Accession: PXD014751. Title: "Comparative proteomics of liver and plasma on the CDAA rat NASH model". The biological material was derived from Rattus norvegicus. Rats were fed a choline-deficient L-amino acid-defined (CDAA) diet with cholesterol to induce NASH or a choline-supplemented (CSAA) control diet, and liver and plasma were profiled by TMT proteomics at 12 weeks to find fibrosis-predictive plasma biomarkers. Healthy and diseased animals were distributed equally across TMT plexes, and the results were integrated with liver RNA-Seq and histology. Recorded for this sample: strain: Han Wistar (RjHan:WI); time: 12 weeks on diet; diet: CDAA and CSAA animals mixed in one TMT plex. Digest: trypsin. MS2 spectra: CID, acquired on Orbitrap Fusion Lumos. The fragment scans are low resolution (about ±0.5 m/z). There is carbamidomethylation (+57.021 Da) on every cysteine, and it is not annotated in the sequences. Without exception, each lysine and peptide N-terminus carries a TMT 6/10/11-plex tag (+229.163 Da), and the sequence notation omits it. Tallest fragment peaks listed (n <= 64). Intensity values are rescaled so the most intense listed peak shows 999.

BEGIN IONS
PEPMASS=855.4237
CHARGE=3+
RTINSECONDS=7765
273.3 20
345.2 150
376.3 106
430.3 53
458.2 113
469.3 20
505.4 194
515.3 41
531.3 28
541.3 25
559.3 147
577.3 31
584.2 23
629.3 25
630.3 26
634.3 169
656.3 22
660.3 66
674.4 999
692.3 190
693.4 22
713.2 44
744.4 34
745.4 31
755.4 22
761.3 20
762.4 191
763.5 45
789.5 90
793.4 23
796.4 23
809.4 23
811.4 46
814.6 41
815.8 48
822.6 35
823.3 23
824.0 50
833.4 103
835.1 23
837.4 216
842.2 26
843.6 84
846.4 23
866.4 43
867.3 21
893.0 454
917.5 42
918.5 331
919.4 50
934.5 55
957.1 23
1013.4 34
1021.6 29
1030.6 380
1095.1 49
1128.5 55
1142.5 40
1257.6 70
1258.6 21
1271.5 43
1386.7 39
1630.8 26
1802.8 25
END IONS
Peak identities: y1 = 376.3, y2 = 505.4, y3 = 634.3, y4 = 762.4, y5 = 833.4, y6 = 934.5, y12++ = 824.0, b4 = 660.3, b5 = 789.5, b6 = 918.5, b8 = 1128.5, b9 = 1257.6, b9++ = 629.3, b10 = 1386.7, b12 = 1630.8, b12++ = 815.8, b13++ = 866.4, b14 = 1802.8, b16++ = 1030.6, b17++ = 1095.1, y4-H2O = 744.4, y6-NH3 = 917.5, b14-H2O++ = 893.0, b15-H2O++ = 957.1, b16-H2O++ = 1021.6, y4 iso1 = 763.5, b6 iso1 = 919.4, b9 iso1 = 1258.6
Best hit: TETVEEPLEEDETAQEEK
P(correct): 0.99
Molecular formula: C102[13C]8H176N22[15N]2O45 | Mass error: +2.4 ppm | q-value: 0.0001 | From protein: Endoplasmin (Hsp90b1, Q66HD0)